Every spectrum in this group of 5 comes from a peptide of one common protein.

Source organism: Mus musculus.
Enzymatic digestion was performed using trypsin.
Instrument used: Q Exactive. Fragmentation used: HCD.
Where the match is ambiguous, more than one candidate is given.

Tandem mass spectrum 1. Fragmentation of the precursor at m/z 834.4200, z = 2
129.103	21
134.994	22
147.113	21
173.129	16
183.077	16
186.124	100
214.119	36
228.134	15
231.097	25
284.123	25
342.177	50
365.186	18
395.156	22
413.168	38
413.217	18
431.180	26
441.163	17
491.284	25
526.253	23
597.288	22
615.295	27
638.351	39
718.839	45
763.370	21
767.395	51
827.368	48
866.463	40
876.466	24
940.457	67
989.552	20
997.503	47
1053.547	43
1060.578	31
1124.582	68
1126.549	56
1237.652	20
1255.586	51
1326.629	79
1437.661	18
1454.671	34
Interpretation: EATEIAILNANYM(ox)AK, 0.99
Peak annotations: y1-H2O at 129.103, y1 at 147.113, b2-H2O at 183.077, b3-H2O at 284.123, y3 at 365.186, b4-H2O at 413.168, int(LNAN) at 413.217, b4 at 431.180, b5-H2O at 526.253, b6-H2O at 597.288, b6 at 615.295, y7-CH4SO at 763.370, y7 at 827.368, y8 at 940.457, y9 at 1053.547, y10-CH4SO at 1060.578, y10 at 1124.582, y11 at 1237.652

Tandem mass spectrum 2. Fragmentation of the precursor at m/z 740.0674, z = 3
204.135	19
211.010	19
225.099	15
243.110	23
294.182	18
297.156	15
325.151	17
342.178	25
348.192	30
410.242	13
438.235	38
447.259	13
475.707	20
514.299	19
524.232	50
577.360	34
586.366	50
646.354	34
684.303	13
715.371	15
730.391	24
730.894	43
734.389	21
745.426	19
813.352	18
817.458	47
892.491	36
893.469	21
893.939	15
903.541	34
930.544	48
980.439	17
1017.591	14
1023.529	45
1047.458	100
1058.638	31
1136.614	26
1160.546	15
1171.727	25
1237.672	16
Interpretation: YRGVLVELKLPHEMDFSGK, 0.90
Peak annotations: y2 at 204.135, y4 at 438.235, y8++ at 475.707, y9++ at 524.232, b10-H2O++ at 577.360, b10++ at 586.366, y6 at 684.303, p-NH3+++ at 734.389, y7 at 813.352, b7 at 817.458, b8 at 930.544, y9 at 1047.458, b9 at 1058.638, y10 at 1160.546, b10 at 1171.727

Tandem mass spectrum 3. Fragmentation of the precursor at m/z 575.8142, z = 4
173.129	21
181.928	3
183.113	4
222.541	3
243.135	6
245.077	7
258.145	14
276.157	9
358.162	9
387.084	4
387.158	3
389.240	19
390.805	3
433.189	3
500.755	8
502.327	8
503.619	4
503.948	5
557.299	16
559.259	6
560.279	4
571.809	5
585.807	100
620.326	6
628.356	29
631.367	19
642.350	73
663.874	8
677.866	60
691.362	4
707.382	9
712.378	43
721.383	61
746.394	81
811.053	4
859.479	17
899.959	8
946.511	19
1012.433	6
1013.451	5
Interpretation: DRREMLQALGLASIDELIEK, 0.99
Peak annotations: int(EL) at 243.135, int(DE) at 245.077, y2-H2O at 258.145, y2 at 276.157, int(IDE) at 358.162, y3 at 389.240, b8++ at 500.755, y4 at 502.327, b9++ at 557.299, b10++ at 585.807, y5 at 631.367, b11++ at 642.350, b12++ at 677.866, b13-H2O++ at 712.378, b13++ at 721.383, y6 at 746.394, y7 at 859.479, b16++ at 899.959, y8 at 946.511

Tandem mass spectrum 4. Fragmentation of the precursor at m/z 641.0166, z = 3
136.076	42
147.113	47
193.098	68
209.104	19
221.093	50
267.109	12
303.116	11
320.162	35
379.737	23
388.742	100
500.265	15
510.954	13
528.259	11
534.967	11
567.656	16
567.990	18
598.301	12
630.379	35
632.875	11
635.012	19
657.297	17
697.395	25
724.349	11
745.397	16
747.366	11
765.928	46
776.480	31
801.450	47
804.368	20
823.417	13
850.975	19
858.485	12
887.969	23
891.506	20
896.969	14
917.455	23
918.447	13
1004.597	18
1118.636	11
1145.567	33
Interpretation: GYVAHEFILDTRPFKK, 0.99
Peak annotations: immonium Y at 136.076, y1 at 147.113, a2 at 193.098, int(AH) at 209.104, b2 at 221.093, int(HE) at 267.109, b3 at 320.162, y6-H2O++ at 379.737, y6++ at 388.742, a5 at 500.265, b5 at 528.259, y14+++ at 567.656, y14+++ iso1 at 567.990, y10++ at 632.875, p-H2O+++ at 635.012, b6 at 657.297, y11++ at 697.395, y12++ at 765.928, y6 at 776.480, y13++ at 801.450, b7 at 804.368, y14++ at 850.975, b15++ at 887.969, y7 at 891.506, b8 at 917.455, y8 at 1004.597, b10 at 1145.567

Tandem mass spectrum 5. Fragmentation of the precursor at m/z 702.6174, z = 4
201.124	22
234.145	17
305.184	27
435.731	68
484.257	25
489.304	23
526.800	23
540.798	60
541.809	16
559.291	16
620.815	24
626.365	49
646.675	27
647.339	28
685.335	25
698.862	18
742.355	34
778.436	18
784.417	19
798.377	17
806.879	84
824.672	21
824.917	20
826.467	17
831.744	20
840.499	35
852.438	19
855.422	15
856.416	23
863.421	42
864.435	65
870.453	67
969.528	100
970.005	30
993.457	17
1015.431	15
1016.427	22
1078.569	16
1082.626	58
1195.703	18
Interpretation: RPLKMEDPIC(cam)ENEILETLHAIASK, 0.99
Peak annotations: y4-NH3++ at 201.124, y2 at 234.145, y3 at 305.184, b7++ at 435.731, b8++ at 484.257, y5 at 489.304, b9++ at 540.798, y10++ at 541.809, b10++ at 620.815, y6 at 626.365, y17+++ at 646.675, b11++ at 685.335, b12++ at 742.355, y14++ at 784.417, b13++ at 806.879, y8 at 840.499, b7-H2O at 852.438, y15-H2O++ at 855.422, b14++ at 863.421, y15++ at 864.435, b7 at 870.453, y9 at 969.528, y10 at 1082.626, y11 at 1195.703

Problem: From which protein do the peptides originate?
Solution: Glycine dehydrogenase (decarboxylating), mitochondrial (Gldc, Q91W43).

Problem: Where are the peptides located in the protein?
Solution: DRREMLQALGLASIDELIEK (79-98), RPLKMEDPICENEILETLHAIASK (108-131), YRGVLVELKLPHEMDFSGK (244-262), EATEIAILNANYMAK (833-847), GYVAHEFILDTRPFKK (862-877).

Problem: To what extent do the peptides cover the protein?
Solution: The covered part amounts to 94 of 1025 residues (9%).